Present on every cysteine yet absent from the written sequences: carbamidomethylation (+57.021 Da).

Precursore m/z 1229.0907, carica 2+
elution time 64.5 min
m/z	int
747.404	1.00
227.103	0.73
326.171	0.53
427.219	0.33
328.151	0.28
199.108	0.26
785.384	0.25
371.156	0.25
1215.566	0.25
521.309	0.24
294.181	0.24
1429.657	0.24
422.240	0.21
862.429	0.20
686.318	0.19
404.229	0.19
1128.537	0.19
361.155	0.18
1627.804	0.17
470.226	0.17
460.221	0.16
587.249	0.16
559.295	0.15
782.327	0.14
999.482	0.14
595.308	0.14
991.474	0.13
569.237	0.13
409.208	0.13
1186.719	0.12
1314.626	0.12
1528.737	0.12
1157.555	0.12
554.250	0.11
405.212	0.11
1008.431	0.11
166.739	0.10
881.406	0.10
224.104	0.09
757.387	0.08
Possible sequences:
- (+43.01)-TPEVTCVVVDVSHEDPEVQFK (confident)
Intensity explained: 76%
Backbone bonds with an ion: 14 of 20
Protein's organism: Homo sapiens
Measured neutral mass: 2456.167 Da
Residues the ladder does not order: T1-E3, T5-V7, P16-E17, F20-K21
Explained peaks: 199.108 int PE-CO, 224.104 b2-H2O, 227.103 int PE, 294.181 y2, 326.171 int PEV, 361.155 int VTC, 371.156 b3, 404.229 y3-H2O, 405.212 y3-NH3, 422.240 y3, 427.219 int PEVT, 460.221 int VTCV, 470.226 b4, 521.309 y4, 587.249 int PEVTC, 686.318 int PEVTCV, 747.404 y6, 862.429 y7, 991.474 y8, 1128.537 y9, 1215.566 y10, 1314.626 y11, 1429.657 y12, 1528.737 y13, 1627.804 y14

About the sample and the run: Derived from Homo sapiens. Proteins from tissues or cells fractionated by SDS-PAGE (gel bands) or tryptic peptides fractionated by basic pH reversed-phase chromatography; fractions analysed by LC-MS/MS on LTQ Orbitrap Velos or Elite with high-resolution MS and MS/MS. The sample: clinical group: histologically normal; time: adult; material: lung; extract: basic reversed-phase peptide fractionation; method: basic reversed-phase fractionation, LTQ Orbitrap Velos; fraction: 15. Enzyme: trypsin. Which fragmentation method? HCD.